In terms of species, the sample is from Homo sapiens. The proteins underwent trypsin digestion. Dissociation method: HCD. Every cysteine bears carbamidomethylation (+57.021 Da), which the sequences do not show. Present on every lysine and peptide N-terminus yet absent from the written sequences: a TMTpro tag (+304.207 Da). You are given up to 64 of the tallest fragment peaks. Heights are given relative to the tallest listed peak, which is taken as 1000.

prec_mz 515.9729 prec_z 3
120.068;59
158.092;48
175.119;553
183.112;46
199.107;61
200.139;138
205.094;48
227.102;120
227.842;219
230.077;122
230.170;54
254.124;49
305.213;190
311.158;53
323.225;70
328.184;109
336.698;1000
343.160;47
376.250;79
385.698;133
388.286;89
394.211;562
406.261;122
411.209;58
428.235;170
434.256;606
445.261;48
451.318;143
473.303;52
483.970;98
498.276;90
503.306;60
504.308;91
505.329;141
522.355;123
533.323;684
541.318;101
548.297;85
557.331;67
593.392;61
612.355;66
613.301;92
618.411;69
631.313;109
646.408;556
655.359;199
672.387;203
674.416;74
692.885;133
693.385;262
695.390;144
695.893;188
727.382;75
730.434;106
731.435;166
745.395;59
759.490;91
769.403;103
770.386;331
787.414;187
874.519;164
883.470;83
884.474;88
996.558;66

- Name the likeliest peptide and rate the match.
  EVLIN[+0.9840]NINRR
Match confidence: 99%

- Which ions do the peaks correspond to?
  y1 175.119
y3 445.261
y5 672.387
y5++ 336.698
y6 787.414
y6++ 394.211
b1 434.256
b2 533.323
b3 646.408
b4 759.490
b5 874.519
y1-NH3 158.092
y3-NH3 428.235
y4-NH3 541.318
y5-NH3 655.359
y5-NH3++ 328.184
y6-NH3 770.386
y6-NH3++ 385.698
y7-NH3 883.470
y8-NH3 996.558
a1 406.261
a2 505.329
a3 618.411
int(N[+0.9840]N) 230.077
int(IN[+0.9840]N) 343.160
int(NINR) 498.276
whole tag 305.213
y7-NH3 isotope 884.474

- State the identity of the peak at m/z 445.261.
  m/z 445.261 is y3: the last 3 residues (NRR), charge 1+.

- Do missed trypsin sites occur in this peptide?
  n = 1; after R9.

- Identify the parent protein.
  Eukaryotic translation initiation factor 2 subunit 1 (EIF2S1, P05198), residues 174 to 183.

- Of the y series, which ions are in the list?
  y1, y3, y5 and y6.